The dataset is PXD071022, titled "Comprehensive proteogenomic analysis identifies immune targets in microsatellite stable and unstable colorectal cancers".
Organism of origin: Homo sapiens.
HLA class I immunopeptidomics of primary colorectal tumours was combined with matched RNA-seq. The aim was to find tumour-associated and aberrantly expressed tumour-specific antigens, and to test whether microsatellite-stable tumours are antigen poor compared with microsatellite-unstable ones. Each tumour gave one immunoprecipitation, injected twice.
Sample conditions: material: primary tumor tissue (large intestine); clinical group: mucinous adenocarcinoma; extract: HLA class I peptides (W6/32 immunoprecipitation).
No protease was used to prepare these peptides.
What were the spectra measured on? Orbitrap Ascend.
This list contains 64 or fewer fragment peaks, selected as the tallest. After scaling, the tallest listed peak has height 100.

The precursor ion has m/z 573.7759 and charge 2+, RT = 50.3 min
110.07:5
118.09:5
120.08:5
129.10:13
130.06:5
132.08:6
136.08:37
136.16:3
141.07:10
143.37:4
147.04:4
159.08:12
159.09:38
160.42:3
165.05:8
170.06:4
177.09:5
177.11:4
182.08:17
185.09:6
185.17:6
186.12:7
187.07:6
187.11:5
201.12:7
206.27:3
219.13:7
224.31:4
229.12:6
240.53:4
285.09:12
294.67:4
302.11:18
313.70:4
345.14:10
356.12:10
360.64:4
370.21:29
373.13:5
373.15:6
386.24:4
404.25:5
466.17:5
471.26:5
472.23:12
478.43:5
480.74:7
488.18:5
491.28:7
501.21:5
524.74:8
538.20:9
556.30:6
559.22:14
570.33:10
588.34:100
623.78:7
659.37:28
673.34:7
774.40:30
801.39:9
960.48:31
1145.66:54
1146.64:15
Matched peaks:
  118.09 y1
  219.13 y2
  404.25 y4
  491.28 y5
  588.34 y6
  294.67 y6²⁺
  659.37 y7
  774.40 y8
  960.48 y9
  480.74 y9²⁺
  187.07 b2
  373.15 b3
  488.18 b4
  559.22 b5
  201.12 y2-H2O
  386.24 y4-H2O
  570.33 y6-H2O
  472.23 y9-NH3²⁺
  159.08 a2
  185.09 internal PS
  186.12 internal GK
  302.11 internal WD
  370.21 internal PSGK
  471.26 internal PSGKT
  159.09 immonium W
Putative peptide: GEWDAPSGKTV
Estimated confidence: high
Elemental formula: C50H75N13O18
Error: +1.7 ppm
Explained intensity: 55%
Backbone bonds with an ion: 8 of 10
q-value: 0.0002
Protein: Activated CDC42 kinase 1 (TNK2, Q07912)
Position in protein: 143-153